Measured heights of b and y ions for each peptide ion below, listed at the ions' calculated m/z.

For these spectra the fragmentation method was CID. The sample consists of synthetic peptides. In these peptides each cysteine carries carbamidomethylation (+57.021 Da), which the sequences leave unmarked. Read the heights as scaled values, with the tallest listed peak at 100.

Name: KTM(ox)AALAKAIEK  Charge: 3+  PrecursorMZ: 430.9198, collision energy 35
147.113,10 y1
195.123,1 y3^2
260.133,3 b5^2
276.155,3 y2
294.689,3 y5^2
330.208,8 y6^2
386.750,6 y7^2
389.239,5 y3
416.241,4 b8^2
422.269,5 y8^2
448.222,4 b4
451.760,2 b9^2
457.787,2 y9^2
460.277,25 y4
508.302,6 b10^2
519.260,10 b5
531.305,15 y10^2
572.823,30 b11^2
581.829,100 y11^2
588.372,13 y5
632.344,9 b6
659.409,11 y6
703.381,12 b7
772.493,4 y7
831.476,1 b8
843.530,1 y8
914.567,2 y9

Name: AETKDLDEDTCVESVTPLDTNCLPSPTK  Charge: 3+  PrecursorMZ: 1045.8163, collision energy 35
345.213,3 y3
458.731,1 y8^2
529.298,25 y5
545.257,1 b5
559.746,1 b10^2
623.311,1 y11^2
639.761,2 b11^2
642.382,5 y6
658.341,4 b6
671.837,50 y12^2
689.296,4 b12^2
722.361,35 y13^2
753.817,7 b13^2
771.895,2 y14^2
773.368,9 b7
797.333,10 b14^2
802.413,8 y7
815.411,10 y15^2
846.867,14 b15^2
879.933,9 y16^2
897.391,65 b16^2
902.410,7 b8
916.456,8 y8
929.467,5 y17^2
945.917,4 b17^2
1002.459,12 b18^2
1009.482,3 y18^2
1017.503,23 y9
1060.006,3 y19^2
1110.497,3 b20^2
1117.519,2 y20^2
1118.485,9 b10
1132.530,17 y10
1167.518,2 b21^2
1182.041,2 y21^2
1239.554,4 y22^2
1245.614,8 y11
1247.533,8 b22^2
1278.515,4 b11
1296.096,15 y23^2
1304.075,27 b23^2
1342.667,100 y12
1352.602,3 b24^2
1353.610,1 y24^2
1377.584,7 b12
1396.118,9 b25^2
1443.715,54 y13
1444.644,61 b26^2
1495.168,2 b27^2
1506.626,7 b13
1542.783,2 y14
1629.815,4 y15
1692.727,11 b15
1793.775,13 b16

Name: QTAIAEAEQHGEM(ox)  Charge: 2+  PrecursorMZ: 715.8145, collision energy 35
230.114,7 b2
301.151,6 b3
352.117,6 y3
409.161,3 y7^2
414.235,11 b4
473.682,1 y8^2
485.272,6 b5
489.176,14 y4
509.201,4 y9^2
540.259,1 b10^2
565.743,6 y10^2
568.770,2 b11^2
601.261,10 y11^2
614.314,15 b6
617.235,14 y5
633.291,10 b12^2
651.785,3 y12^2
685.352,11 b7
746.277,31 y6
814.394,6 b8
817.315,63 y7
942.453,5 b9
946.357,62 y8
1017.394,100 y9
1079.512,6 b10
1130.478,15 y10
1136.533,2 b11
1201.515,16 y11
1265.576,15 b12

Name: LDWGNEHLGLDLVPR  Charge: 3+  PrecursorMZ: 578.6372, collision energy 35
229.118,7 b2
272.172,3 y2
371.240,4 y3
415.198,2 b3
441.774,1 y8^2
472.219,1 b4
484.324,6 y4
510.303,4 y9^2
511.738,1 b9^2
568.280,4 b10^2
599.351,6 y5
625.794,4 b11^2
631.846,6 y11^2
660.357,17 y12^2
682.336,1 b12^2
712.435,1 y6
753.397,100 y13^2
769.457,3 y7
810.910,23 y14^2
1022.469,1 b9

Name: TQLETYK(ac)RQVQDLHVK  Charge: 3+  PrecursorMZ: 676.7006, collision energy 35
230.114,8 b2
343.198,3 b3
472.240,2 b4
496.324,4 y4
561.823,6 y9^2
595.812,3 b9^2
611.351,2 y5
645.346,8 b10^2
646.875,3 y10^2
728.407,6 y11^2
739.410,7 y6
766.889,1 b12^2
778.931,18 y12^2
823.431,1 b13^2
838.478,2 y7
843.452,31 y13^2
891.960,8 b14^2
899.994,100 y14^2
906.457,2 b7
941.495,5 b15^2